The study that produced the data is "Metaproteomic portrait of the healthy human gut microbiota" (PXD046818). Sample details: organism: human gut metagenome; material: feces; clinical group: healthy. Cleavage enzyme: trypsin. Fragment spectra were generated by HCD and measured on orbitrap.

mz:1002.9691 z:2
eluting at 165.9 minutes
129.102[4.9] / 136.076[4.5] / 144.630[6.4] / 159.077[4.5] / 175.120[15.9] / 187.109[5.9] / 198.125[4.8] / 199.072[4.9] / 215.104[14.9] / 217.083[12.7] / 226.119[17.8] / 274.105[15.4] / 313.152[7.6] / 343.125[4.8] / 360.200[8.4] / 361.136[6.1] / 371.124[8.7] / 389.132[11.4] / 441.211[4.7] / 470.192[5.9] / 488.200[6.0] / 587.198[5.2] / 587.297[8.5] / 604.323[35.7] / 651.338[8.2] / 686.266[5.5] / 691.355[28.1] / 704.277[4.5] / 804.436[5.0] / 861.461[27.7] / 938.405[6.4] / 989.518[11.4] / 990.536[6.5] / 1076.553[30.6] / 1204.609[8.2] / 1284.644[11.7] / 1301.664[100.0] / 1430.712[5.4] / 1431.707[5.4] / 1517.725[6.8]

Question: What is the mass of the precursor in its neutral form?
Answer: Using (m/z − 1.00728) × 2, the mass is 2003.924 Da.

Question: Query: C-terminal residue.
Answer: Arginine, written R.

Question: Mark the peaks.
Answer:
175.120 → y1 +R
360.200 → y3 +GQ
604.323 → y5 +PF
691.355 → y6 +S
804.436 → y7 +L
861.461 → y8 +G
989.518 → y9 +Q
1076.553 → y10 +S
1204.609 → y11 +Q
1301.664 → y12 +P
651.338 → y12^2
1430.712 → y13 +E
215.104 → b2 +VD
488.200 → b5 +TGD
704.277 → b7 +SE
587.297 → y5-NH3
1284.644 → y12-NH3
470.192 → b5-H2O
686.266 → b7-H2O
187.109 → a2
159.077 → internal TG
198.125 → internal PQ-CO
199.072 → internal DT-H2O
217.083 → internal DT
226.119 → internal PQ
274.105 → internal DTG
313.152 → internal PQS
361.136 → internal TGDS
389.132 → internal DTGD
441.211 → internal PQSQ
1431.707 → y13 iso1

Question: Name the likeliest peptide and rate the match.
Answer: VDTGDSEPQSQGLSPFGQR
Confidence in the match: 99%

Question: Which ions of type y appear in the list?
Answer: y1, y3, y5, y6, y7, y8, y9, y10, y11, y12 and y13.

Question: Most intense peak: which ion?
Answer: m/z 1301.664: y12, the last 12 residues (PQSQGLSPFGQR), charge 1+.